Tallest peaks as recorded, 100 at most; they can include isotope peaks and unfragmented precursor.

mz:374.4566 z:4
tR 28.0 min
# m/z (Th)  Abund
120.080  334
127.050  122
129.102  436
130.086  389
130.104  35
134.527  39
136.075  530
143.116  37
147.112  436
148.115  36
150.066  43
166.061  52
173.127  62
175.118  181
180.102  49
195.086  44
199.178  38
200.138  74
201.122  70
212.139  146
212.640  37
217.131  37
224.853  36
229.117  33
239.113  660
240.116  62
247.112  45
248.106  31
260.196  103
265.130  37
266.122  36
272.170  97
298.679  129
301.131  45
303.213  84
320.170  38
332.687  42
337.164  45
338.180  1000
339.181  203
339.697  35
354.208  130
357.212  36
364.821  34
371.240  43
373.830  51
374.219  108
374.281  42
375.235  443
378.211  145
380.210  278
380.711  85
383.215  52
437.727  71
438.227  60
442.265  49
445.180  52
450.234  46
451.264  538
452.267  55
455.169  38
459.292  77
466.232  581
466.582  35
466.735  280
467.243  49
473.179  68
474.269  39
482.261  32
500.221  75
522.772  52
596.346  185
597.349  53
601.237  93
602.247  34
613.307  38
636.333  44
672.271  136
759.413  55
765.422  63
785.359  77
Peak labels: [(338.18, "b3"), (239.11, "b2"), (466.23, "y8 2+"), (451.26, "b4"), (136.08, "immonium Y"), (129.10, "y1-H2O"), (147.11, "y1"), (130.09, "y1-NH3"), (466.74, "y8 2+ isotope"), (380.21, "y6 2+"), (339.18, "b3 isotope"), (596.35, "y5"), (298.68, "y5 2+"), (260.20, "y2"), (380.71, "y6 2+ isotope"), (459.29, "y4"), (500.22, "internal-YHQA"), (437.73, "y7 2+"), (473.18, "internal-GDYH"), (240.12, "b2 isotope"), (438.23, "y7 2+ isotope"), (759.41, "y6"), (452.27, "b4 isotope"), (597.35, "y5 isotope"), (522.77, "y9 2+"), (442.27, "y4-NH3"), (450.23, "b8 2+"), (337.16, "internal-HQA"), (320.17, "b3-H2O"), (217.13, "b4-H2O 2+"), (148.12, "y1 isotope"), (266.12, "internal-HQ"), (130.10, "y1-H2O isotope")]
Plausible peptides:
- THVLLGDYHQALK [very strong]
Mods: none | Formula: C68H107N19O19 | Monoisotopic mass: 1493.7991 Da | Backbone bonds with an ion: 10 of 12 | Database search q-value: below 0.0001 | From protein: Eukaryotic translation initiation factor 3 subunit L (eif-3.L, Q95QW0) | Precursor neutral mass: 1493.797 Da | Residues whose order the peaks leave open: T1-H2, Q10-A11

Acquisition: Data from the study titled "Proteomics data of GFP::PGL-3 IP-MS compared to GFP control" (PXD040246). Sample organism: Caenorhabditis elegans. Sample conditions: material: embryos; treatment: heat stress (26 °C); extract: GFP-Trap immunoprecipitation. The enzyme used for digestion was trypsin. These are HCD spectra acquired on Orbitrap Exploris 480.